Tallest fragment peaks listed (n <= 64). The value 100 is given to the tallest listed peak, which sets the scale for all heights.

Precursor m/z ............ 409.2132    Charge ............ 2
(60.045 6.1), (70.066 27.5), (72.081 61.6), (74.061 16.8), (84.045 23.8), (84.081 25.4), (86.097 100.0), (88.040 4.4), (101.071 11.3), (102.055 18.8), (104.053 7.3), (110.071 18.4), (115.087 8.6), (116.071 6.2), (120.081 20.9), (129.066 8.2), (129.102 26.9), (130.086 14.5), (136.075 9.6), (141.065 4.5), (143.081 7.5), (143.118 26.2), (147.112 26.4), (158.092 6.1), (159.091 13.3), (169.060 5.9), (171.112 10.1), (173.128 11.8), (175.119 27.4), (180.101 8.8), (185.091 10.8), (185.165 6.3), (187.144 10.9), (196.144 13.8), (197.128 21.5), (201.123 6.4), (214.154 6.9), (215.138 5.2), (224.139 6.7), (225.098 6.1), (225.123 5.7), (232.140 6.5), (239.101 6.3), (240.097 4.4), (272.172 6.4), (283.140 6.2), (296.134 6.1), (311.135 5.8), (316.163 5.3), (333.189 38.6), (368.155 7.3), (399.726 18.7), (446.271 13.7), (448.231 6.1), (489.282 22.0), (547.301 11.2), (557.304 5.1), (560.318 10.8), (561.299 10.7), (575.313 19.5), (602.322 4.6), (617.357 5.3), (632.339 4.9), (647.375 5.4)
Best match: EGAAGVWK 99%
Formula: C37H56N10O11 | Precursor error: -1.4 ppm | Intensity explained: 35% | Backbone bonds with an ion: 4 of 7 | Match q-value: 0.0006 | Source protein: Sodium-dependent dopamine transporter (Slc6a3, Q61327) | Residues: 126-133 | Taxon: Mus musculus
Labelled peaks: 72.081 -> immonium V, 333.189 -> y2, 129.102 -> y1-H2O, 147.112 -> y1, 84.081 -> immonium K-NH3, 84.045 -> immonium E-H2O, 489.282 -> y4, 102.055 -> a1, 130.086 -> y1-NH3, 159.091 -> immonium W, 560.318 -> y5, 368.155 -> b5-H2O, 169.060 -> b2-H2O, 311.135 -> b4-H2O, 316.163 -> y2-NH3, 240.097 -> b3-H2O

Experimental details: Taxon: Mus musculus. Experimental condition: material: whole brain; genotype: wild type (Grb2 fl/fl control). The enzyme used for digestion was trypsin. Precursors were fragmented using HCD; instrument: Q Exactive Plus.